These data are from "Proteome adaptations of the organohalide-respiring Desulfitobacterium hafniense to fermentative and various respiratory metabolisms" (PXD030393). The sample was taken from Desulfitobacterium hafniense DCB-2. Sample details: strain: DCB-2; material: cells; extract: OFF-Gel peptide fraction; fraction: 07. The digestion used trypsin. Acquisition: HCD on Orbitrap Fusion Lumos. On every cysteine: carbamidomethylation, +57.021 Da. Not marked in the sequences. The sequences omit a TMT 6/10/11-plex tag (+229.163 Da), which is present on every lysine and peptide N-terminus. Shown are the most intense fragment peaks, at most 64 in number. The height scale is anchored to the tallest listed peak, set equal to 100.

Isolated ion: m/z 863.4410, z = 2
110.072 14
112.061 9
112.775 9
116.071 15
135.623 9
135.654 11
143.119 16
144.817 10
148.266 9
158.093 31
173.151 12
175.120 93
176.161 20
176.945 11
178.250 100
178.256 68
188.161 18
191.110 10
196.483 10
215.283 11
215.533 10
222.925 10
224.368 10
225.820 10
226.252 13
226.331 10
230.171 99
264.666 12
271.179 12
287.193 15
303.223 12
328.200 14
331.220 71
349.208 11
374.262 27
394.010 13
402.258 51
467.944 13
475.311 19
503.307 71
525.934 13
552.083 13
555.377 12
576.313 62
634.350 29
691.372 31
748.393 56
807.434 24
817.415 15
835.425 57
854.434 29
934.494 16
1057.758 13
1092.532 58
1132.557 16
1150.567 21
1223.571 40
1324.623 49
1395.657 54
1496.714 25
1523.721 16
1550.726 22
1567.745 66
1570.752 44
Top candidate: TATMGGSVSESSGGLR (prob. 99%)
Formula: C66[13C]4H121N20[15N]O27S; Calculated monoisotopic mass: 1724.8566 Da; Intensity explained: 60%; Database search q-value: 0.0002; Protein match: FAD linked oxidase domain protein (Dhaf_4518, B8FWM1); Protein positions: 139-154; Order not shown by the fragments: S9-E10, G13-L15
Annotated peaks:
110.072 14 "?"
112.061 9 "?"
112.775 9 "?"
116.071 15 "?"
135.623 9 "?"
135.654 11 "?"
143.119 16 "?"
144.817 10 "?"
148.266 9 "?"
158.093 31 "y(1)-NH3"
173.151 12 "?"
175.120 93 "y(1)"
176.161 20 "?"
176.945 11 "?"
178.250 100 "?"
178.256 68 "?"
188.161 18 "?"
191.110 10 "?"
196.483 10 "?"
215.283 11 "?"
215.533 10 "?"
222.925 10 "?"
224.368 10 "?"
225.820 10 "?"
226.252 13 "?"
226.331 10 "?"
230.171 99 "intact tag"
264.666 12 "?"
271.179 12 "y(2)-NH3"
287.193 15 "?"
303.223 12 "a(1)"
328.200 14 "y(3)-NH3"
331.220 71 "b(1)"
349.208 11 "?"
374.262 27 "a(2)"
394.010 13 "?"
402.258 51 "b(2)"
467.944 13 "?"
475.311 19 "a(3)"
503.307 71 "b(3)"
525.934 13 "?"
552.083 13 "?"
555.377 12 "?"
576.313 62 "y(6)"
634.350 29 "b(4)"
691.372 31 "b(5)"
748.393 56 "b(6)"
807.434 24 "a(7)"
817.415 15 "b(7)-H2O"
835.425 57 "b(7)"
854.434 29 "precursor-H2O++"
934.494 16 "b(8)"
1057.758 13 "?"
1092.532 58 "y(12)"
1132.557 16 "b(10)-H2O"
1150.567 21 "b(10)"
1223.571 40 "y(13)"
1324.623 49 "b(12)"
1395.657 54 "y(15)"
1496.714 25 "?"
1523.721 16 "?"
1550.726 22 "?"
1567.745 66 "?"
1570.752 44 "?"